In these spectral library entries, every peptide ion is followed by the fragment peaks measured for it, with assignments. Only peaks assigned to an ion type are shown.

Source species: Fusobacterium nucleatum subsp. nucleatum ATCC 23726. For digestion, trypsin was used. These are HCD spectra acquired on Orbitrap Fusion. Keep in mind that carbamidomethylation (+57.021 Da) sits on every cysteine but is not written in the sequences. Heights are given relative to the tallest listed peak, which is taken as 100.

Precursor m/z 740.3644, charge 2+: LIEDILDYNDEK
<peaks>
(129.102;23) "y1-H2O+"
(130.086;6) "y1-NH3+"
(136.076;11) "imm. Y"
(147.113;10) "y1+"
(199.181;100) "a2+"
(201.124;9) "int(DI-CO)"
(215.139;6) "int(IE-CO)"
(227.176;36) "b2+"
(229.119;11) "int(DI)"
(243.134;6) "int(IE)"
(245.077;16) "int(ED)"
(258.145;11) "y2-H2O+"
(276.156;13) "y2+"
(340.150;5) "int(IED-H2O)"
(342.203;7) "int(DIL)"
(358.161;24) "int(IED)"
(373.172;6) "y3-H2O+"
(391.183;13) "y3+"
(393.141;8) "int(DYN)"
(471.246;16) "b4+"
(488.200;6) "y4-NH3+"
(505.226;19) "y4+"
(508.168;5) "int(DYND)"
(668.290;30) "y5+"
(783.317;28) "y6+"
(896.401;27) "y7+"
(1009.484;9) "y8+"
(1124.511;12) "y9+"
(1235.546;5) "y10-H2O+"
(1253.554;17) "y10+"
</peaks>
Confidence: secure

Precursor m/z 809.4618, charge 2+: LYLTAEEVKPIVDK
<peaks>
(136.076;52) "imm. Y"
(147.113;16) "y1+"
(211.144;12) "int(PI)"
(215.139;13) "int(LT)"
(249.160;100) "a2+"
(262.140;23) "y2+"
(277.155;83) "b2+"
(330.131;10) "int(AEE)"
(361.209;19) "y3+"
(425.241;13) "int(PIVD)"
(431.178;15) "int(TAEE)"
(438.308;11) "int(VKPI)"
(553.336;11) "y5-H2O+"
(571.346;82) "y5+"
(614.844;11) "y11++"
(699.441;22) "y6+"
(798.510;12) "y7+"
(927.552;13) "y8+"
(1056.594;17) "y9+"
(1127.632;20) "y10+"
(1228.679;24) "y11+"
</peaks>
Confidence: secure

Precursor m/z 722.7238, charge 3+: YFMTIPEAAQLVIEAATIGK
<peaks>
(185.165;17) "int(LV-CO)"
(199.108;18) "int(PE-CO)"
(200.103;15) "int(AQ)"
(204.135;46) "y2+"
(213.160;12) "int(LV)"
(215.140;14) "int(TI)"
(227.103;44) "int(PE)"
(243.135;17) "int(IE)"
(283.145;100) "a2+"
(298.141;56) "int(PEA)"
(311.140;75) "b2+"
(314.172;13) "int(IEA)"
(317.219;31) "y3+"
(369.178;29) "int(PEAA)"
(418.267;38) "y4+"
(442.181;11) "b3+"
(489.305;25) "y5+"
(497.237;58) "int(PEAAQ)"
(525.218;52) "b4-H2O+"
(543.229;18) "b4+"
(560.342;45) "y6+"
(610.320;37) "int(PEAAQL)"
(638.303;30) "b5-H2O+"
(656.314;18) "b5+"
(689.385;58) "y7+"
(802.470;89) "y8+"
(901.538;53) "y9+"
(1014.622;25) "y10+"
</peaks>
Confidence: secure